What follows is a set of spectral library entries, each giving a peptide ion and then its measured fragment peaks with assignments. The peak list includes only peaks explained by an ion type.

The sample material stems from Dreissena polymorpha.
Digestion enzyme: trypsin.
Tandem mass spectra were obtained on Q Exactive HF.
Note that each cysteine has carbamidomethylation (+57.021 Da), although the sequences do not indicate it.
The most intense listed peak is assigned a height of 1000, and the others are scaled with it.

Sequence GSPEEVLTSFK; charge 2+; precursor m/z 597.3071
<pre>
84.045 113 immonium E-H2O
84.081 441 immonium K-NH3
86.097 1000 immonium L/I
102.056 113 immonium E
117.066 76 a2+
120.081 351 immonium F
129.102 561 y1-H2O+
130.086 185 y1-NH3+
147.113 221 y1+
199.108 350 int. PE-CO
227.102 357 int. PE
229.118 71 int. EV
294.179 120 y2+
356.146 229 int. PEE
381.213 172 y3+
455.217 103 int. PEEV
482.260 155 y4+
525.280 369 y9++
595.344 168 y5+
694.416 165 y6+
823.456 359 y7+
934.486 71 y8-H2O+
952.500 337 y8+
1049.551 80 y9+
</pre>
How sure: very strong

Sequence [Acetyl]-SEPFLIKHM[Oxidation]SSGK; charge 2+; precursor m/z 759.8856
<pre>
110.071 316 immonium H
120.081 195 immonium F
129.102 627 y1-H2O+
130.050 386 b1+
204.134 249 y2+
217.133 820 int. PF-CO
241.082 413 b2-H2O+
245.129 874 int. PF
291.165 232 y3+
356.145 629 b3+
358.212 693 int. PFL
378.196 309 y4+
461.234 216 y5-CH4SO+
471.298 174 int. PFLI
475.221 250 a4+
503.214 597 b4+
525.233 257 y5+
598.293 565 y6-CH4SO+
598.843 1000 y11-CH4SO++
616.296 217 b5+
630.841 744 y11++
662.289 548 y6+
726.388 650 y7-CH4SO+
727.885 657 precursor-CH4SO++
790.388 562 y7+
839.474 467 b7-H2O+
903.474 425 y8+
952.559 385 y9-CH4SO+
976.529 174 b8-H2O+
1016.554 338 y9+
1099.620 180 y10-CH4SO+
1163.625 156 y10+
1260.672 154 y11+
1261.679 188 y11+ iso1
</pre>
How sure: very strong

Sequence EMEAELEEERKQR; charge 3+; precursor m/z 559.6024
<pre>
175.119 431 y1+
183.077 83 int. EA-H2O
201.087 164 int. EA
233.095 341 a2+
243.080 254 b2-H2O+
261.089 99 b2+
294.190 94 y4++
358.712 164 y5++
372.123 260 b3-H2O+
423.234 193 y6++
487.755 275 y7++
544.297 905 y8++
599.816 204 y9-H2O++
600.308 140 y9-NH3++
608.818 566 y9++
635.822 95 y10-NH3++
644.336 1000 y10++
699.854 322 y11-H2O++
708.857 737 y11++
828.429 51 y6-NH3+
</pre>
How sure: very strong